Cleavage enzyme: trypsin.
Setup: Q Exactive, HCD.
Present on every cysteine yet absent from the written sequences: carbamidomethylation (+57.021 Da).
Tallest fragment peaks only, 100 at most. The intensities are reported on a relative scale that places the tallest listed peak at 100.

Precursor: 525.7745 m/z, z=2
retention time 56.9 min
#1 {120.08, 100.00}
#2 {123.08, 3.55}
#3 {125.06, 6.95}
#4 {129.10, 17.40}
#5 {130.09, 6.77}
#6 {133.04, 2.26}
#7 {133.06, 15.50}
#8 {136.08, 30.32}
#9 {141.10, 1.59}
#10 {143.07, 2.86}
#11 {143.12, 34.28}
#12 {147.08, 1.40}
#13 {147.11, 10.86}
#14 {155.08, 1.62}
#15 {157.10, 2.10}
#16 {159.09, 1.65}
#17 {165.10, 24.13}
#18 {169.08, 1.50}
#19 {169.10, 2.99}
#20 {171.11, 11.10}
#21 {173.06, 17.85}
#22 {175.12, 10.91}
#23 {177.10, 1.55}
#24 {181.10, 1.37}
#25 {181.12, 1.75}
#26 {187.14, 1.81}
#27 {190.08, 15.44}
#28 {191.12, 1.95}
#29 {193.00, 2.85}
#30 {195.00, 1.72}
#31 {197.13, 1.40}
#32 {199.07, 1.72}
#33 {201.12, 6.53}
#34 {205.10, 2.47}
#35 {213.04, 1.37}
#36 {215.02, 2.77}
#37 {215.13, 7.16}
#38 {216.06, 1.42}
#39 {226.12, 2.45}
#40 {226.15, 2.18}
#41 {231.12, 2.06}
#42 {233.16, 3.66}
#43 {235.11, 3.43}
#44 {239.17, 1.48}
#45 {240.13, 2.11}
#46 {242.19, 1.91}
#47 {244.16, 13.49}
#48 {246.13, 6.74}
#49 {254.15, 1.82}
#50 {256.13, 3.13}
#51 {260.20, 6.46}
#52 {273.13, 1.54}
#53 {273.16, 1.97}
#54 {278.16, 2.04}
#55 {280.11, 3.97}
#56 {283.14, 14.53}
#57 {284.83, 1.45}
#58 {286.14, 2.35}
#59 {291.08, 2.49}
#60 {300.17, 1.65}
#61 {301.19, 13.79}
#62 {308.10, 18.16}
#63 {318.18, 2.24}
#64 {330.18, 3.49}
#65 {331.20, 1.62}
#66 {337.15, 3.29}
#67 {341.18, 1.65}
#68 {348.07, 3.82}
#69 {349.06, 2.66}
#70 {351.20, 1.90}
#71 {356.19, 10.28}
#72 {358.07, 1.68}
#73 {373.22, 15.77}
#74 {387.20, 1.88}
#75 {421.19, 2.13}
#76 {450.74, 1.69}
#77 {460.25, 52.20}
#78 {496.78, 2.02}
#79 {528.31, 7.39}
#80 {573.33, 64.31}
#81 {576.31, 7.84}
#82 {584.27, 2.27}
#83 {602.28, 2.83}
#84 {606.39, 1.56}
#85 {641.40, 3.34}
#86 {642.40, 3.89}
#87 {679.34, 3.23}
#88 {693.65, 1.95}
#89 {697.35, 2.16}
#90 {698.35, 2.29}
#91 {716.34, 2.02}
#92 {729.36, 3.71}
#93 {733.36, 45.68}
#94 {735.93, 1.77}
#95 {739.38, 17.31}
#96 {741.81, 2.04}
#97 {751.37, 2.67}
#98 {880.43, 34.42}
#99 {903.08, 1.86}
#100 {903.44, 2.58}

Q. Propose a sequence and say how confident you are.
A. GIFCISPTR
Probability correct: 99%

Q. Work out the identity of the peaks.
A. [(120.08, "imm. F"), (133.04, "imm. C(cam)"), (143.12, "a2"), (171.11, "b2"), (175.12, "y1"), (201.12, "int(IS)"), (280.11, "int(FC-CO)"), (286.14, "int(SPT)"), (300.17, "b3-H2O"), (308.10, "int(FC)"), (318.18, "b3"), (356.19, "y3-NH3"), (373.22, "y3"), (421.19, "int(IFC)"), (460.25, "y4"), (573.33, "y5"), (716.34, "y6-NH3"), (733.36, "y6"), (880.43, "y7")]

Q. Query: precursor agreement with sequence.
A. m/z calculated: 525.7737. Resulting error: +1.6 ppm.

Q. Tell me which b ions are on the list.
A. b2 and b3.

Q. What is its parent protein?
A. Vacuolar cation-transporting ATPase YPK9 (YPK9, Q12697), residues 760 to 768.

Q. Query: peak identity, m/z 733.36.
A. The signal at m/z 733.36 is annotated y6: the last 6 residues (CISPTR), charge 1+.